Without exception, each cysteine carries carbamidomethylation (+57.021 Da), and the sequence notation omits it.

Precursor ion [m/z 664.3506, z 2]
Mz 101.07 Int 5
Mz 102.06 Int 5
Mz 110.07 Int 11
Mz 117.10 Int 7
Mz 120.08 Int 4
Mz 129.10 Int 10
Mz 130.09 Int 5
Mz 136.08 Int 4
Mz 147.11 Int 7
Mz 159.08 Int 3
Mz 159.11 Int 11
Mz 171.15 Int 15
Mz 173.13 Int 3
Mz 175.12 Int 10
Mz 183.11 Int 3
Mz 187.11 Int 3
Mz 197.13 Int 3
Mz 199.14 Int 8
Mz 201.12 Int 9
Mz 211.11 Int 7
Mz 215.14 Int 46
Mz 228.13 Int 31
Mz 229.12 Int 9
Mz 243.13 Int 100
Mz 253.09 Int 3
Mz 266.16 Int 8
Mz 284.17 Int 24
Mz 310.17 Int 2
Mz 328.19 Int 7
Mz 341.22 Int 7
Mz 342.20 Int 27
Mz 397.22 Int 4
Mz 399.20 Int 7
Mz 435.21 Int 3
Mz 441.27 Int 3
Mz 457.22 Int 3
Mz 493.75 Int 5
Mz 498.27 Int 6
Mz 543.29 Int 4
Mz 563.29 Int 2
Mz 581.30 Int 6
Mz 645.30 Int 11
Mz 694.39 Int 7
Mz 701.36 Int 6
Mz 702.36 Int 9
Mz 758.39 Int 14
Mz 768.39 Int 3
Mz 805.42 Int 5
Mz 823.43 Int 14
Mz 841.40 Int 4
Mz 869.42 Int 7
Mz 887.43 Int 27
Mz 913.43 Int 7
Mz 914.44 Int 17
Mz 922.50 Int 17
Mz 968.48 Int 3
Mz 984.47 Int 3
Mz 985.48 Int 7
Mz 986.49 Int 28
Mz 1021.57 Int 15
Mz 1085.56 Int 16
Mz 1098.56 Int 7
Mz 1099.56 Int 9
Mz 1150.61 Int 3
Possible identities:
1. IEVVEIM[Oxidation]VDHK, very high
Explained intensity: 74% | Protein's organism: Danio rerio | Measured neutral mass: 1326.687 Da | Order not fixed by the main ion series: I1-E2
Annotated peaks:
| m/z | ion |
|---|---|
| 243.13 | b2 |
| 215.14 | a2 |
| 986.49 | y8 |
| 342.20 | b3 |
| 887.43 | y7 |
| 284.17 | y2 |
| 922.50 | y8-CH4SO |
| 1085.56 | y9 |
| 1021.57 | y9-CH4SO |
| 171.15 | int(VV-CO) |
| 758.39 | y6 |
| 823.43 | y7-CH4SO |
| 110.07 | imm. H |
| 645.30 | y5 |
| 129.10 | y1-H2O |
| 229.12 | int(EV) |
| 201.12 | int(EV-CO) |
| 266.16 | y2-H2O |
| 199.14 | int(VV) |
| 399.20 | y3 |
| 694.39 | y6-CH4SO |
| 211.11 | int(EV-H2O) |
| 147.11 | y1 |
| 869.42 | y7-H2O |
| 328.19 | int(EVV) |
| 498.27 | y4 |
| 581.30 | y5-CH4SO |
| 130.09 | y1-NH3 |
| 493.75 | y8 2+ |
| 102.06 | imm. E |
| 543.29 | y9 2+ |
| 435.21 | y7-H2O 2+ |
| 457.22 | int(EVVE) |
| 441.27 | b4 |
| 253.09 | int(DH) |
| 968.48 | y8-H2O |
| 1150.61 | y10-CH4SO |
| 310.17 | int(EVV-H2O) |
Probable second peptide in the scan: VQIAPDSGGLPDR (2+, m/z 662.85): y1 175.12, b2 228.13, b3 341.22, y7 701.36, y9 913.43, y10 984.47

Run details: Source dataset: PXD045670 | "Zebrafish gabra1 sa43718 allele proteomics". Source species: Danio rerio. TCA precipitation, PreOmics iST tryptic digestion, C18 nanoLC (180 min gradient), Q Exactive Plus DDA top10 positive mode, label-free spectral counts. The protease used was trypsin.